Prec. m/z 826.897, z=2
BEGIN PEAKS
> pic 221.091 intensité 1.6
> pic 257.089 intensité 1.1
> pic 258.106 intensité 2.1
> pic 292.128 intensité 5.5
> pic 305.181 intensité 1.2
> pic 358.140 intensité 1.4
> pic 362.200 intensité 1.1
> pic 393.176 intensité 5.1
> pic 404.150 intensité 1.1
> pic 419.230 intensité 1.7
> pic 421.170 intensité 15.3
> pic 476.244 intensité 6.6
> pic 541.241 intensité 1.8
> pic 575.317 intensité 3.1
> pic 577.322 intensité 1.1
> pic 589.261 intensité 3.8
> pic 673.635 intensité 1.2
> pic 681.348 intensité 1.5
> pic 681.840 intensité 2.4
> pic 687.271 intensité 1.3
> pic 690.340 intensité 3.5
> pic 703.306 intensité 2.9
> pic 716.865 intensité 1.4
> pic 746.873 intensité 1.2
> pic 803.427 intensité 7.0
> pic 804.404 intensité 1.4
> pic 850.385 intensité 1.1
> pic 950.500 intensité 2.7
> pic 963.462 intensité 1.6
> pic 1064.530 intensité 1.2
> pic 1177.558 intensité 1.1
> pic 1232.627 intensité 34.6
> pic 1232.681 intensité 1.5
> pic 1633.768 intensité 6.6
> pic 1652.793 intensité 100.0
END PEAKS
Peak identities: 305.181 = y3, 362.200 = y4, 419.230 = y5, 476.244 = y6, 575.317 = y7, 690.340 = y8, 803.427 = y9, 950.500 = y10, 1064.530 = y11, 1232.627 = y13, 681.348 = y14^2+, 716.865 = y15^2+, 221.091 = b2, 292.128 = b3, 421.170 = b4, 589.261 = b6, 703.306 = b7, 850.385 = b8, 963.462 = b9, 1177.558 = b11, 393.176 = a4, 1652.793 = prec, 258.106 = internal GAE
Call: YGAEPANFLDVGGGASK (confident, 99%)
PTMs: none
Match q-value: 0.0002
Protein: Succinate--CoA ligase [ADP-forming] subunit beta (sucC, B8GYZ1)
Location: 289-305
Organism: Caulobacter vibrioides
Observed mass: 1651.779 Da
Order not shown by the fragments: Y1-G2, P5-A6, A15-K17

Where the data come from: The analysed material came from Caulobacter vibrioides NA1000. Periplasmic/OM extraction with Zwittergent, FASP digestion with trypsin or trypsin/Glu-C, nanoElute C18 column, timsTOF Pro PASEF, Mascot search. Conditions of this sample: strain: NA1000; medium: PYE. Protease for the digest: trypsin. The measurements were made on timsTOF Pro.